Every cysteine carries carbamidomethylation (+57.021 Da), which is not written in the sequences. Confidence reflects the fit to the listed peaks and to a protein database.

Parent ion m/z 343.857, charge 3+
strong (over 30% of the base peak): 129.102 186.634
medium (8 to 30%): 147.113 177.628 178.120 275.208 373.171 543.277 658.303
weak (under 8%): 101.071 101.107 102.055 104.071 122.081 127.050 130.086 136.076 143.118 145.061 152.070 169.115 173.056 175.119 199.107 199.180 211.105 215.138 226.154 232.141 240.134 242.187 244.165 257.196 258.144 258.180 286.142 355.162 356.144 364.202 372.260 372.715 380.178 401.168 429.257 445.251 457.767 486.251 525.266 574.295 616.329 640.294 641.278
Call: DGLKEDPKK
Confidence: 0.99
Lower-ranked matches: none
Elemental formula: C44H76N12O16
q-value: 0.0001
Protein match: Adenosylhomocysteinase (AXG93_4360s1170, A0A176W2L4)
Position in protein: 298-306
Protein's organism: Marchantia polymorpha
Measured neutral mass: 1028.549 Da
Peak labels:
m/z 101.107: K immonium
m/z 102.055: E immonium
m/z 129.102: y1-H2O
m/z 130.086: y1-NH3
m/z 145.061: a2
m/z 147.113: y1
m/z 173.056: b2
m/z 178.120: y3-NH3²⁺
m/z 186.634: y3²⁺
m/z 199.107: b4-NH3²⁺
m/z 226.154: PK internal
m/z 242.187: LK internal
m/z 257.196: y2-H2O
m/z 258.144: a3
m/z 258.180: y2-NH3
m/z 275.208: y2
m/z 286.142: b3
m/z 355.162: KED-H2O internal
m/z 364.202: y6-NH3²⁺
m/z 372.260: y3
m/z 372.715: y6²⁺
m/z 373.171: KED internal
m/z 429.257: y7²⁺
m/z 457.767: y8²⁺
m/z 486.251: LKED internal
m/z 525.266: b5-H2O
m/z 543.277: b5
m/z 616.329: y5
m/z 640.294: b6-H2O
m/z 641.278: b6-NH3
m/z 658.303: b6

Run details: The sample analysed here came from Marchantia polymorpha. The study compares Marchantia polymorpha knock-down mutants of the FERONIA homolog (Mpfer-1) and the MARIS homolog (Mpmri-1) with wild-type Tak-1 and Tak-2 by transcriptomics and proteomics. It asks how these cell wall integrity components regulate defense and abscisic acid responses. Experimental condition: run type: fraction series; material: thallus with rhizoids; pooled conditions: Tak-1, Tak-2, Mpfer-1, Mpmri-1; extract: strong cation exchange fractionation; fraction: SCX fraction 6. The digestion used trypsin. Instrument: Q Exactive Plus, HCD.